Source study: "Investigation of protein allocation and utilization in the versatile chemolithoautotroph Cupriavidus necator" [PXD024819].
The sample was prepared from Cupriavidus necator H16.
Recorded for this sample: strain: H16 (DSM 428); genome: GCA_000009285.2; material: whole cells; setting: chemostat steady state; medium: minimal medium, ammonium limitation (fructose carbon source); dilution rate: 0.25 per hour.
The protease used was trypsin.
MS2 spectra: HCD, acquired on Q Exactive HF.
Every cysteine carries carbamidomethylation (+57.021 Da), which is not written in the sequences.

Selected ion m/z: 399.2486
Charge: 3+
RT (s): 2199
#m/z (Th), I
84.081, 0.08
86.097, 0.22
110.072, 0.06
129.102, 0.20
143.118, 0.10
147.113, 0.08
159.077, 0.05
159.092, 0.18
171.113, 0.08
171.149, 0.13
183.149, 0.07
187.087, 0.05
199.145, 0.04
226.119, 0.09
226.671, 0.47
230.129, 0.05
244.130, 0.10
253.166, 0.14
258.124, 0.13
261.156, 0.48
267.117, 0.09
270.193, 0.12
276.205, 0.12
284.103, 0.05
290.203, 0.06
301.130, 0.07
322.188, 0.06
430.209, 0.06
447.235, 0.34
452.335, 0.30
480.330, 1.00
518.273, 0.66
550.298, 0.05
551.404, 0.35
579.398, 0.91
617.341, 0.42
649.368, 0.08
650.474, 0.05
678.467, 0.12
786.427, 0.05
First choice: LRPIVVAWNK (confidence 0.99)
Mods: none | Formula: C57H94N16O12 | Calculated mass: 1194.7237 Da | Matched intensity: 83% | Bond coverage: 7 of 9 | From protein: Probable extra-cytoplasmic solute receptor (H16_A0592, Q0KE31) | Species: Cupriavidus necator | Order not shown by the fragments: L1-R2, P3-I4
Identified fragments:
b4	480.330
b5	579.398
y4	518.273
y2	261.156
y5	617.341
a5	551.404
y3	447.235
a4	452.335
imm(L/I)	86.097
y1-H2O	129.102
imm(W)	159.092
b2-NH3	253.166
VV-CO internal	171.149
AW internal	258.124
b6	678.467
b2	270.193
VA-CO internal	143.118
y2-NH3	244.130
imm(K-NH3)	84.081
y1	147.113
VA internal	171.113
WN internal	301.130
b5^2	290.203
y3-NH3	430.209
AW-CO internal	230.129
a6	650.474
VV internal	199.145